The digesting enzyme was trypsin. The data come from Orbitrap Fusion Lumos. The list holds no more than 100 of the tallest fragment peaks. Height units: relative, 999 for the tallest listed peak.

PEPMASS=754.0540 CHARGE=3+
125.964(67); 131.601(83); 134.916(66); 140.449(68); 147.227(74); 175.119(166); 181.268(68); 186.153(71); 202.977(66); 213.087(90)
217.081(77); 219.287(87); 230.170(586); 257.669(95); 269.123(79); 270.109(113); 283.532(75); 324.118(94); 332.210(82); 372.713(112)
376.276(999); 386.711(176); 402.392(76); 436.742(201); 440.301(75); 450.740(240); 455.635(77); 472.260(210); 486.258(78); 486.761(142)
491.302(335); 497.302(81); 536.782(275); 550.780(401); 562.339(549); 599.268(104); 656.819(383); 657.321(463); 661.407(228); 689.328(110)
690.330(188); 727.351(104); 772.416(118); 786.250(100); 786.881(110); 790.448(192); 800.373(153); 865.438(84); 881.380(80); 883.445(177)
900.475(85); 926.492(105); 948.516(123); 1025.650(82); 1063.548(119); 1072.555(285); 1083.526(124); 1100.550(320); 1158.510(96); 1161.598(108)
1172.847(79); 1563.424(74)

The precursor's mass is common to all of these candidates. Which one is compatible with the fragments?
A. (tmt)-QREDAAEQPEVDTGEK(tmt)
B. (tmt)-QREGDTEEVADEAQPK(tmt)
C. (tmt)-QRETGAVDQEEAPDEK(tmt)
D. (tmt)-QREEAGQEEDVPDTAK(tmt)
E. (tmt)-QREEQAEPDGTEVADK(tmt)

(E)
Matching the b and y ions to the spectrum gives 5 for A, 2 for B, 4 for C, 6 for D and 17 for E.

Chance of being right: 0.99
Interpreted peaks:
213.087: internal-PD
230.170: whole tag
257.669: b2^2
270.109: internal-PDG
376.276: y1
386.711: b4^2
450.740: b5^2
486.258: b6^2
491.302: y2
497.302: b2-NH3
550.780: b7^2
562.339: y3
599.268: internal-PDGTEV
656.819: b9^2
657.321: b9^2 M+1
661.407: y4
772.416: b4
790.448: y5
800.373: b12^2
883.445: b5-NH3
900.475: b5
948.516: y7
1063.548: y8
1072.555: a7
1083.526: b7-NH3
1100.550: b7